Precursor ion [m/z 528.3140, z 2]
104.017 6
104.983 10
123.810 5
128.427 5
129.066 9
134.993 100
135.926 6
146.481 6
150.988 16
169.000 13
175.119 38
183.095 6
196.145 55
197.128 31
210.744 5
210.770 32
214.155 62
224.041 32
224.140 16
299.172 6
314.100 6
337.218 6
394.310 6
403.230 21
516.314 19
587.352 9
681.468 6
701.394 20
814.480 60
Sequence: QILNALIDR
Posterior probability: 99%
Mods: none | Precursor error: -0.0 ppm | Bond coverage: 6 of 8 | Protein match: Polyisoprenyl-teichoic acid--peptidoglycan teichoic acid transferase TagV (tagV, P96499) | Species: Bacillus subtilis | Measured neutral mass: 1054.613 Da | Order not shown by the fragments: Q1-I2, I7-D8
Assignments: 175.119: y1, 214.155: a2, 224.140: b2-H2O, 299.172: internal-LNA, 403.230: y3, 516.314: y4, 587.352: y5, 701.394: y6, 814.480: y7

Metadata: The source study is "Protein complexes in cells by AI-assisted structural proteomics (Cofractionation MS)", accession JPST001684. The biological source of the sample is Bacillus subtilis subsp. subtilis str. 168. Conditions of this sample: strain: 168. Digestion of the proteins employed trypsin. MS/MS acquired on Q Exactive.